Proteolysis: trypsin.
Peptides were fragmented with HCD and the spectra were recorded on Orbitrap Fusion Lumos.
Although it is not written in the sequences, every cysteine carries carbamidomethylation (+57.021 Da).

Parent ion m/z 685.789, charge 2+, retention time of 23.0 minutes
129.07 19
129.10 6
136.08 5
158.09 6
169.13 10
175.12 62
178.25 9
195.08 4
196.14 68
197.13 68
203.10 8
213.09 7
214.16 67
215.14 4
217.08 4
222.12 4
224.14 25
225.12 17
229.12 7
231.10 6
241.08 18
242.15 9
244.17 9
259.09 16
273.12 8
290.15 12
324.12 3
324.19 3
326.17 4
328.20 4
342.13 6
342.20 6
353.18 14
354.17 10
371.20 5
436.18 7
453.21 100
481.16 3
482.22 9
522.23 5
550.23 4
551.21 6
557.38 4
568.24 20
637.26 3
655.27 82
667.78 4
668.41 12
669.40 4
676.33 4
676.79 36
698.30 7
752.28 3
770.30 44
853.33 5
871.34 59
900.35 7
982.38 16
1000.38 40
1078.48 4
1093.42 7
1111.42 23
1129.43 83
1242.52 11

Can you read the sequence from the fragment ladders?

Precursor (2+) at m/z 685.789: neutral mass 1369.563 Da.

In the y series, reading runs from the C-terminus and begins at water plus a proton (19.018):
y1 175.12: +156.10 = R
y2 290.15: +115.03 = D
y3 453.21: +163.06 = Y
y4 568.24: +115.03 = D
y5 655.27: +87.03 = S
y6 770.30: +115.03 = D
y7 871.34: +101.04 = T
y8 1000.38: +129.04 = E
y9 1129.43: +129.05 = E
y10 1242.52: +113.09 = L/I
Last y ion to whole peptide (MH+): 128.05 = Q

b series, read from the N-terminus, starting from a proton (1.007):
b2 242.15: +241.14 = possibly L/I + Q (order not shown)
b3 371.20: +129.05 = E

The spectrum matches QIEETDSDYDR, whose calculated mass is 1369.563 Da. The steps do not tell L from I, so the letters chosen there are not shown by the ladders.

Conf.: 0.99
Peak annotations:
ion	m/z
y1	175.12
y2	290.15
y3	453.21
y4	568.24
y5	655.27
y6	770.30
y7	871.34
y8	1000.38
y9	1129.43
y10	1242.52
b2	242.15
b3	371.20
y1-NH3	158.09
y2-NH3	273.12
y4-H2O	550.23
y4-NH3	551.21
y5-H2O	637.26
y6-H2O	752.28
y7-H2O	853.33
y8-H2O	982.38
y9-H2O	1111.42
b2-H2O	224.14
b2-NH3	225.12
b3-H2O	353.18
b3-NH3	354.17
b4-H2O	482.22
b6-H2O	698.30
b8-H2O	900.35
a2	214.16
parent-H2O 2+	676.79
int. ET-CO	203.10
int. ET-H2O	213.09
int. TD	217.08
int. ET	231.10
int. EE-H2O	241.08
int. EE	259.09
Imm-Y	136.08